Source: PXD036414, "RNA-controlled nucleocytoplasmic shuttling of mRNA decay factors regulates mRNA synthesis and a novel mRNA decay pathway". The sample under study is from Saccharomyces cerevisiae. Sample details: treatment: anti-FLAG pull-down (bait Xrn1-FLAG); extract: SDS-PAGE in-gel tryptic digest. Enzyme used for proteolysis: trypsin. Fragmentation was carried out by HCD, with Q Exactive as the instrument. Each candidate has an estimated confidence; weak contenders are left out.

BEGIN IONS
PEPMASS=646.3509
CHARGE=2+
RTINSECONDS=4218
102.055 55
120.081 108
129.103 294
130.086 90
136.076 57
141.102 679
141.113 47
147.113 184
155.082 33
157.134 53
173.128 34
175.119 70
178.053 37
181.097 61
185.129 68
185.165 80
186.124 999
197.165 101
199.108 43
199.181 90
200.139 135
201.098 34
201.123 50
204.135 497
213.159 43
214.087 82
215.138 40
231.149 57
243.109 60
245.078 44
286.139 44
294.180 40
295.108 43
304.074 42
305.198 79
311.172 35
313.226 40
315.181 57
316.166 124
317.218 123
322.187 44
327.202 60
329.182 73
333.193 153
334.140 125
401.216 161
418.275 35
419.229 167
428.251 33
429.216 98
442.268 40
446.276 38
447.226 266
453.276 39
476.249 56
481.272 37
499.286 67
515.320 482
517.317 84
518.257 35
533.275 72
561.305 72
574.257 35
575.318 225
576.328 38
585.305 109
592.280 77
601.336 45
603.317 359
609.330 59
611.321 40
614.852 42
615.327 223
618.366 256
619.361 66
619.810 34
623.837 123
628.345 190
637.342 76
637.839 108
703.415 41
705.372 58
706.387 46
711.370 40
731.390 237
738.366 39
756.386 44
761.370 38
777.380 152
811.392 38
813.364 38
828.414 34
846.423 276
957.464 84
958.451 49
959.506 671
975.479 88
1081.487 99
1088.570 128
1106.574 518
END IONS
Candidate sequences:
#1 K(+57.02)FLDSEPTIGK	70%
#2 (+57.02)-KFLDSEPTIGK	20%
Localization is not certain.
Source protein: 5'-3' exoribonuclease 1 (XRN1, P22147)
Residues: 959-969
Annotation (best match): [(102.055, "immonium E"), (120.081, "immonium F"), (129.103, "y1-H2O"), (130.086, "y1-NH3"), (147.113, "y1"), (186.124, "y2-H2O"), (204.135, "y2"), (305.198, "a2"), (315.181, "b2-H2O"), (316.166, "b2-NH3"), (317.218, "y3"), (333.193, "b2"), (446.276, "b3"), (515.320, "y5"), (561.305, "b4"), (637.342, "parent-H2O 2+"), (637.839, "parent-NH3 2+"), (731.390, "y7"), (777.380, "b6"), (828.414, "y8-H2O"), (846.423, "y8"), (957.464, "b8-H2O"), (958.451, "b8-NH3"), (959.506, "y9"), (975.479, "b8"), (1088.570, "b9"), (1106.574, "y10")]